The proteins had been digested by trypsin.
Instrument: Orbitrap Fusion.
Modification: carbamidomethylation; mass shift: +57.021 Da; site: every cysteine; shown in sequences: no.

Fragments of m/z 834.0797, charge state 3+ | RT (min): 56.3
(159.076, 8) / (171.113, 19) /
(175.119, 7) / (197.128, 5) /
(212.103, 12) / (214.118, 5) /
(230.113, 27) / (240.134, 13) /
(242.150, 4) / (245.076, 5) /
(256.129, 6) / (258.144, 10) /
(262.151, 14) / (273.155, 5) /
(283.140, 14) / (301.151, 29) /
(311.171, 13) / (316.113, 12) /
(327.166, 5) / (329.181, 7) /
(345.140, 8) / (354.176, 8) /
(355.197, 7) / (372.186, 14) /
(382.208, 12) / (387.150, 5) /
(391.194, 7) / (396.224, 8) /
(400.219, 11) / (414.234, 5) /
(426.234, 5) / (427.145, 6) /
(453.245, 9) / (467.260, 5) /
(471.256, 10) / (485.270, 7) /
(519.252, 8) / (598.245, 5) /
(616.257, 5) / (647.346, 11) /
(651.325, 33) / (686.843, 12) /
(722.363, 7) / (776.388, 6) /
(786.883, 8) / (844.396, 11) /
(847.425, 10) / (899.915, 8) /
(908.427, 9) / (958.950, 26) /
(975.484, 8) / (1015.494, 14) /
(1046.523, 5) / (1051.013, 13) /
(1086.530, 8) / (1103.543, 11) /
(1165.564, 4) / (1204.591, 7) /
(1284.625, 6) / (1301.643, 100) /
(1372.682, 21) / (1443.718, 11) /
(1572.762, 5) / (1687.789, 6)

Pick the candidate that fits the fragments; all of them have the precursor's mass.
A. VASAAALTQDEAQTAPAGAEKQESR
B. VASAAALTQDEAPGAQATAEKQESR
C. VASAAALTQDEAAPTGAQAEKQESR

The answer is VASAAALTQDEAAPTGAQAEKQESR, option C.

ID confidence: 0.99
Ions assigned:
159.08 → AS internal
171.11 → b2
175.12 → y1
212.10 → TQ-H2O internal
214.12 → AAA internal
230.11 → TQ internal
240.13 → b3-H2O
245.08 → DE internal
256.13 → PTG internal
258.14 → b3
262.15 → y2
301.15 → ASAA internal
311.17 → b4-H2O
316.11 → DEA internal
327.17 → APTG internal
329.18 → b4
345.14 → TQD internal
382.21 → b5-H2O
387.15 → DEAA internal
391.19 → y3
400.22 → b5
414.23 → ALTQ internal
453.25 → b6-H2O
471.26 → b6
519.25 → y4
647.35 → y5
651.33 → y12++
686.84 → y13++
722.36 → y14++
776.39 → y6
786.88 → y15++
844.40 → y16++
847.43 → y7
899.92 → y17-NH3++
908.43 → y17++
958.95 → y18++
975.48 → y8
1015.49 → y19++
1046.52 → y9
1051.01 → y20++
1086.53 → y21++
1103.54 → y10
1165.56 → y23++
1204.59 → y11
1284.63 → y12-NH3
1301.64 → y12
1372.68 → y13
1443.72 → y14
1572.76 → y15
1687.79 → y16